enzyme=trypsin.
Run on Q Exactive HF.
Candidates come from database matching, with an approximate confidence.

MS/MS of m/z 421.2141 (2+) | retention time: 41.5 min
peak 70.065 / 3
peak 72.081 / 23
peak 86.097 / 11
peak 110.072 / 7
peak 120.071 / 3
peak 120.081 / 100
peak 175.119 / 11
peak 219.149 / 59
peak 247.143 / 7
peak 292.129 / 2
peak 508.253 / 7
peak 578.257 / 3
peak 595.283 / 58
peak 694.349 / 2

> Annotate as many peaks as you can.
175.119 → y1 +R
508.253 → y4 +GFE
595.283 → y5 +S
694.349 → y6 +V
247.143 → b2 +FV
578.257 → y5-NH3
219.149 → a2
292.129 → int. SGF
72.081 → immonium V
120.081 → immonium F

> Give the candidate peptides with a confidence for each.
FVSGFER
Chance of being right: 0.99
Other possibilities: nothing close

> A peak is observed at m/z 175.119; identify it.
The ion observed at m/z 175.119 is y1. It represents the last residue (R), charge 1+.